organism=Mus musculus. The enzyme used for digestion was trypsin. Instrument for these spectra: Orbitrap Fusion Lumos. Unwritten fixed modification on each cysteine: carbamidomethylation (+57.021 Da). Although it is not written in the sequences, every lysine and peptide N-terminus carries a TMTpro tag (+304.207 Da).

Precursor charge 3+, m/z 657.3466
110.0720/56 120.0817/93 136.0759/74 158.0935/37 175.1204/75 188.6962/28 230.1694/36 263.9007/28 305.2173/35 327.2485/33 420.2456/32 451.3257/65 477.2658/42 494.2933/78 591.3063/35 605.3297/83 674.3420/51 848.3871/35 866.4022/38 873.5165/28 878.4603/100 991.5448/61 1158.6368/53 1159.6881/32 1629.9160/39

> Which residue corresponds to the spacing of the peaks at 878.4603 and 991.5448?
The match is leucine or isoleucine (L/I): gap 113.0845, residue mass 113.0841.

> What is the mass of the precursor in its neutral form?
1969.018 Da, i.e. (m/z − 1.00728) × 3.

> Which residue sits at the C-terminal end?
R, that is, arginine.

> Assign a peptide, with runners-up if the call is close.
DGQCTLISSLDSTLR, almost certain

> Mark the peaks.
878.4603 -> y8 | 605.3297 -> b3 | 175.1204 -> y1 | 991.5448 -> y9 | 674.3420 -> y12-H2O++ | 477.2658 -> b2 | 866.4022 -> b5 | 158.0935 -> y1-NH3 | 305.2173 -> cleaved tag | 848.3871 -> b5-H2O | 591.3063 -> y5 | 420.2456 -> b1

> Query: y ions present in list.
y1, y5, y8 and y9.

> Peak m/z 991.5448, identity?
m/z 991.5448 is identified as y9, representing the last 9 residues (ISSLDSTLR), charge 1+.

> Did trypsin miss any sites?
Zero missed sites.